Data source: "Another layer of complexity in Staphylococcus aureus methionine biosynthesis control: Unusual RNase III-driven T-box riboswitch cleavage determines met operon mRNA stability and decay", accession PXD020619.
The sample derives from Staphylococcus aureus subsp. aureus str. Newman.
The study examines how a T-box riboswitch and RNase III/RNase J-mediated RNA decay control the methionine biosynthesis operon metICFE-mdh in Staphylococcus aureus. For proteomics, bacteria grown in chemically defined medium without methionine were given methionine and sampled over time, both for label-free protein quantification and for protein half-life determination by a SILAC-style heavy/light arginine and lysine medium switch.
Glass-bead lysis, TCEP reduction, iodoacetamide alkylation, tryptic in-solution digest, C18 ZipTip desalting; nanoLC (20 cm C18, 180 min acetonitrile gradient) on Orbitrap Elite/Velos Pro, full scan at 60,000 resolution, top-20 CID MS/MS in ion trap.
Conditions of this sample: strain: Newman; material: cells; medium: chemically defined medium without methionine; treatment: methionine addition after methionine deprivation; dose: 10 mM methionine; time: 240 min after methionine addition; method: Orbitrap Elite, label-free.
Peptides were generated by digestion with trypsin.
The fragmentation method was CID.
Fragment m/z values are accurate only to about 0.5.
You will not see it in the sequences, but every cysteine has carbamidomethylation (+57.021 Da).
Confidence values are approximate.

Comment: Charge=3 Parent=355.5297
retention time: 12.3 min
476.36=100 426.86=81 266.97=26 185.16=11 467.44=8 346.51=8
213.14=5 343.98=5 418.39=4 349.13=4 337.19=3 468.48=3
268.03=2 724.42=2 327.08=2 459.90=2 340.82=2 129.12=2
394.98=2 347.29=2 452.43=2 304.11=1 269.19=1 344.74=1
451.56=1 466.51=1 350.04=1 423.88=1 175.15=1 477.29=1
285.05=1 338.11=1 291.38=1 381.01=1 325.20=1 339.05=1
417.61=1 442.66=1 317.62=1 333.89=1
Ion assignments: a(2) at 185.16, b(2) at 213.14, y(6)^2+ at 426.86, y(3) or y(7)-H2O^2+ at 467.44, y(7)^2+ at 476.36, y(5) at 724.42
Top hit: IVKEQYER
Estimated confidence: 0.99
Mass error: +1.0 ppm
Matched intensity: 69%
Bonds covered: 3 of 7
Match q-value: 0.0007
Precursor neutral mass: 1063.567 Da